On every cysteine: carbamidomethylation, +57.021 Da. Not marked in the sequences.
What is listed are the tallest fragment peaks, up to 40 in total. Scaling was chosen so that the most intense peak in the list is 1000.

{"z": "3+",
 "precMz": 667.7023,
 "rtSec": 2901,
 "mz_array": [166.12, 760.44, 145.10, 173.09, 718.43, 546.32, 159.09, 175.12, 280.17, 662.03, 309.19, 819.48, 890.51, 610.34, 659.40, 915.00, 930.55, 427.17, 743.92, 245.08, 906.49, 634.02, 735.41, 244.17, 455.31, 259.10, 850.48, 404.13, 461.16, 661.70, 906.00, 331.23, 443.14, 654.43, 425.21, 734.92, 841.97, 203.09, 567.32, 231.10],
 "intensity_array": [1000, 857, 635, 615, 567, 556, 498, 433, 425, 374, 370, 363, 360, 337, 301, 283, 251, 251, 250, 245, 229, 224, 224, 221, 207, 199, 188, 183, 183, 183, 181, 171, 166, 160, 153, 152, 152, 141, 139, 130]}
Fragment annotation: y1 +R (175.12) | y2 +R (331.23) | y2²⁺ (166.12) | y4²⁺ +ID (280.17) | y12²⁺ (743.92) | y14²⁺ +NV (850.48) | y14³⁺ (567.32) | y15²⁺ +E (915.00) | y15³⁺ (610.34) | y16³⁺ +A (634.02) | b2 +TA (173.09) | y12-H2O²⁺ (734.92) | y12-NH3²⁺ (735.41) | y14-NH3²⁺ (841.97) | y15-H2O²⁺ (906.00) | y15-NH3²⁺ (906.49) | a2 (145.10) | parent-H2O³⁺ (661.70) | parent-NH3³⁺ (662.03)
Sequence: TAENVMIRPTTIDIDRR
Chance of being right: 85%
Formula: C83H145N27O28S | Calculated monoisotopic mass: 2000.0473 Da | Protein's organism: Brochothrix thermosphacta | Observed mass: 2000.085 Da | Specificity: one end was not made by the enzyme | Order not fixed by the main ion series: N4-V5, M6-D13, I14-D15

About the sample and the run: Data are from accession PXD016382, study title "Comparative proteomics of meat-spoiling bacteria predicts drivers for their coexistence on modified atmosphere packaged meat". Recorded for this sample: material: bacterial cells; medium: meat simulation medium; time: exponential growth phase. Cleaved with trypsin. The spectra come from Q Exactive HF-X, and fragmentation was by HCD.